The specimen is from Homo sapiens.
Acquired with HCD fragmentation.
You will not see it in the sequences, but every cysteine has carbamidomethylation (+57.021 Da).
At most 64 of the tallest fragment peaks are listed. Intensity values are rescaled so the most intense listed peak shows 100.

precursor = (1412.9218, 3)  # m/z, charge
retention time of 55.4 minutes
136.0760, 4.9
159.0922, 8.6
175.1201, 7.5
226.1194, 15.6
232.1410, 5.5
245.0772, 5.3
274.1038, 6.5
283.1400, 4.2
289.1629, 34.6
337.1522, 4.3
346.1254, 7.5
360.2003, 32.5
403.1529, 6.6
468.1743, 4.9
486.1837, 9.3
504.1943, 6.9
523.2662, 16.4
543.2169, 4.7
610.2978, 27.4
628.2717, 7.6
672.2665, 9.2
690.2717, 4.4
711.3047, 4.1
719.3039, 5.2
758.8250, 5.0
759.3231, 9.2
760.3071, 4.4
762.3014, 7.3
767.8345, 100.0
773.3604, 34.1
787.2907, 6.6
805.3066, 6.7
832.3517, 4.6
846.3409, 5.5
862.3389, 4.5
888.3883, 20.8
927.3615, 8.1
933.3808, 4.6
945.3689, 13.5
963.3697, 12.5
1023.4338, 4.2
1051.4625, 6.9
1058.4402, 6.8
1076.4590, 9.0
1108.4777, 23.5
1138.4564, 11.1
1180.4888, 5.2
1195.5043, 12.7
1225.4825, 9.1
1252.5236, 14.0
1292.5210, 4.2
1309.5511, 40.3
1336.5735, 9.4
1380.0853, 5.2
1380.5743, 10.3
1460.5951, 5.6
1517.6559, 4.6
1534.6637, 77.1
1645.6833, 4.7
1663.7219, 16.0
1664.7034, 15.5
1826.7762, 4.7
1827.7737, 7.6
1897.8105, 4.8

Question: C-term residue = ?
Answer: R (arginine).

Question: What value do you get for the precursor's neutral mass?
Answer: 4235.744 Da; that is (m/z − 1.00728) times 3.

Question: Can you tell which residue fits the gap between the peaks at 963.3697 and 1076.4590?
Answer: For a gap of 113.0893, the match is leucine or isoleucine (L/I), with residue mass 113.0841.

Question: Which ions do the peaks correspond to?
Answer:
m/z 136.08: immonium Y
m/z 159.09: immonium W
m/z 175.12: y1
m/z 226.12: int PQ
m/z 232.14: y2
m/z 245.08: int DE
m/z 274.10: b3
m/z 283.14: int PQG
m/z 289.16: y3
m/z 346.13: int DET
m/z 360.20: y4
m/z 403.15: b4
m/z 486.18: b5-H2O
m/z 504.19: b5
m/z 523.27: y5
m/z 610.30: y6
m/z 628.27: int PSEWQ
m/z 672.27: b6-H2O
m/z 690.27: b6
m/z 719.30: y14^2
m/z 758.83: y15-H2O^2
m/z 759.32: y15-NH3^2
m/z 767.83: y15^2
m/z 773.36: y7
m/z 787.29: b7-H2O
m/z 805.31: b7
m/z 832.35: y16^2
m/z 888.39: y8
m/z 945.37: b9-H2O
m/z 963.37: b9
m/z 1051.46: y9
m/z 1058.44: b10-H2O
m/z 1076.46: b10
m/z 1108.48: y10
m/z 1195.50: y11
m/z 1252.52: y12
m/z 1292.52: b12
m/z 1309.55: y13
m/z 1336.57: y24^2
m/z 1380.09: y25^2
m/z 1460.60: b13-H2O
m/z 1517.66: y15-NH3
m/z 1534.66: y15
m/z 1645.68: y16-H2O
m/z 1663.72: y16
m/z 1664.70: y30-NH3^2
m/z 1826.78: y17
m/z 1827.77: y17 iso1
m/z 1897.81: y18

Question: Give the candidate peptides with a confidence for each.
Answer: SADETWDSAIDTWSPSEWQM[Oxidation]AYEPQGGSGYDYSYAGGR
Chance of being right: 99%

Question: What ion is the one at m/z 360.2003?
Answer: m/z 360.2003 is due to y4, that is, the last 4 residues (AGGR), charge 1+.

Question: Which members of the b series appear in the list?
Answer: b3, b4, b5, b6, b7, b9, b10 and b12.